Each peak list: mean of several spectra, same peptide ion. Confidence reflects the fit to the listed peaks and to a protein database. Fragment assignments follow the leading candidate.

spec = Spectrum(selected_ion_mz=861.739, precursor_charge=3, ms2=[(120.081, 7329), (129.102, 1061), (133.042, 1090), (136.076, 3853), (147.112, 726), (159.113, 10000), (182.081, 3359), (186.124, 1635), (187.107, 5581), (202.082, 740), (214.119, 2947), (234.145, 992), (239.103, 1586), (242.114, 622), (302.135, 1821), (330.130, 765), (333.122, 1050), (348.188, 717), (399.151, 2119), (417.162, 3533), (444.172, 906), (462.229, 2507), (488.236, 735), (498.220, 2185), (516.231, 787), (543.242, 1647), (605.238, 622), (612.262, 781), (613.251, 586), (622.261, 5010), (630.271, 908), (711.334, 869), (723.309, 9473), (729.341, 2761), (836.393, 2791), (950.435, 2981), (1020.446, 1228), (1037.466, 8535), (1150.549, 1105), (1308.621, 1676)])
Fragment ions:
147.112  y1 +K
234.145  y2 +S
348.188  y3 +N
462.229  y4 +N
622.261  y5 +C(+57.02)
723.309  y6 +T
836.393  y7 +L
950.435  y8 +N
1037.466  y9 +S
1150.549  y10 +L
1308.621  y12 +GT
187.107  b2 +SV
302.135  b3 +D
417.162  b4 +D
516.231  b5 +V
630.271  b6 +N
729.341  b7 +V
129.102  y1-H2O
605.238  y5-NH3
1020.446  y9-NH3
399.151  b4-H2O
498.220  b5-H2O
612.262  b6-H2O
613.251  b6-NH3
711.334  b7-H2O
159.113  a2
488.236  a5
186.124  internal-VN-CO
202.082  internal-SN
214.119  internal-VN
330.130  internal-VDD
333.122  internal-TC(+57.02)A
444.172  internal-DDVN
133.042  immonium C(cam)
Suggested sequence: SVDDVNVLTC(+57.02)ATGTLSNLTC(+57.02)NNSK - 99%
Mods: carbamidomethylation on C10 and carbamidomethylation on C20 | Molecular formula: C103H175N31O42S2 | Theoretical neutral mass: 2582.1952 Da | Backbone bonds with an ion: 17 of 23 | Taxon: Homo sapiens

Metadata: Sample from Homo sapiens. The method of fragmentation was HCD.